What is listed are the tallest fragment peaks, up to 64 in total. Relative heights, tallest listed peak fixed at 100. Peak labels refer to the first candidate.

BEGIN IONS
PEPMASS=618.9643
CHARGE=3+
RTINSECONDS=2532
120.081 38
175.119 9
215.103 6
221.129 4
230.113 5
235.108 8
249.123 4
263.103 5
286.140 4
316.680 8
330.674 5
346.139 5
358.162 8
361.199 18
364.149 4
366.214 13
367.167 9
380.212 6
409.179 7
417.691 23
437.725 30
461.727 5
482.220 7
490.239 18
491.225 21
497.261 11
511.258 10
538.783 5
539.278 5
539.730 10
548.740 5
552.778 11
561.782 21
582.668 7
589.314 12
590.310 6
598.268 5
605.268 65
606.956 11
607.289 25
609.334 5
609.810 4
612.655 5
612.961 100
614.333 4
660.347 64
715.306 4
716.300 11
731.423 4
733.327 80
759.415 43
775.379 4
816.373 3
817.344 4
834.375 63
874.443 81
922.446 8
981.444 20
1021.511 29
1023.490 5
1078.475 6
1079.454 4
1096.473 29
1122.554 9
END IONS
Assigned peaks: prec-H2O³⁺ at 612.961; b8 at 874.443; y5 at 733.327; y4 at 605.268; b6 at 660.347; y6 at 834.375; b7 at 759.415; imm(F) at 120.081; b8²⁺ at 437.725; b9 at 1021.511; y8 at 1096.473; y6²⁺ at 417.691; b10²⁺ at 561.782; y7²⁺ at 491.225; y7 at 981.444; y2 at 361.199; b4 at 490.239; b5 at 589.314; b10-H2O²⁺ at 552.778; y5-NH3 at 716.300; b9²⁺ at 511.258; y8-H2O²⁺ at 539.730; y5²⁺ at 367.167; y1 at 175.119; b10 at 1122.554; int DF-CO at 235.108; y5-H2O²⁺ at 358.162; y7-H2O²⁺ at 482.220; y6-NH3²⁺ at 409.179; int DV at 215.103; b7²⁺ at 380.212; int TQ at 230.113; int DF at 263.103; y8²⁺ at 548.740; y9²⁺ at 598.268; int DFT-H2O at 346.139; b6²⁺ at 330.674; int FT at 249.123; y6-NH3 at 817.344; int DFT at 364.149; int FT-CO at 221.129; a7 at 731.423; int DVA at 286.140
Proposed peptide: AFRDVAVDFTQDEWR
Match probability: 99%
Precursor mass error: +0.8 ppm
Share of listed intensity explained: 86%
Bonds covered: 10 of 14
Precursor neutral mass: 1853.871 Da

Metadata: Sample conditions: run type: standard. Precursor fragmentation: HCD. Material: synthetic peptides.